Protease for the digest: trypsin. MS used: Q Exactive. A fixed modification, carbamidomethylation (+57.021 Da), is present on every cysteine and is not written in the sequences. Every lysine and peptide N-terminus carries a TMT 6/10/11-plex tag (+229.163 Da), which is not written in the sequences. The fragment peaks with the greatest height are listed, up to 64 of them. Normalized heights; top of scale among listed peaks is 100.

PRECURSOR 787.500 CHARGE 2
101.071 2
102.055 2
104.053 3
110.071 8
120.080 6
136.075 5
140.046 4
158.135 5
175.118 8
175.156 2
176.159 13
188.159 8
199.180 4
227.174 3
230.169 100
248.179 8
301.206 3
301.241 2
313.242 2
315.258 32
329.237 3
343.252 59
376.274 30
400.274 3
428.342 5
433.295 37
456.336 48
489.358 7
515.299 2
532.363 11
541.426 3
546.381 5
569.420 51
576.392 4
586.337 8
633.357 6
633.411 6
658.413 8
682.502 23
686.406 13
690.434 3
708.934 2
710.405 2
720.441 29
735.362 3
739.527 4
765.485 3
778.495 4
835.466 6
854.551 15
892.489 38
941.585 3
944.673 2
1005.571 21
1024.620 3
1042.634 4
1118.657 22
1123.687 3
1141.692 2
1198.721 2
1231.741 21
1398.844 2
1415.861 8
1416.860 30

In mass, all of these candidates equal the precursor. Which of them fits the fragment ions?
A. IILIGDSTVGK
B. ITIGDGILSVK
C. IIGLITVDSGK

Which one? A, IILIGDSTVGK.

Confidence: 99%
Assigned peaks: 199.18 [int IL-CO], 227.17 [int IL], 230.17 [cleaved tag], 315.26 [a1], 343.25 [b1], 376.27 [y1], 428.34 [a2], 433.30 [y2], 456.34 [b2], 532.36 [y3], 541.43 [a3], 569.42 [b3], 633.41 [y4], 682.50 [b4], 720.44 [y5], 739.53 [b5], 778.50 [prec-H2O++], 835.47 [y6], 854.55 [b6], 892.49 [y7], 941.59 [b7], 1005.57 [y8], 1024.62 [b8-H2O], 1042.63 [b8], 1118.66 [y9], 1123.69 [b9-H2O], 1141.69 [b9], 1198.72 [b10], 1231.74 [y10]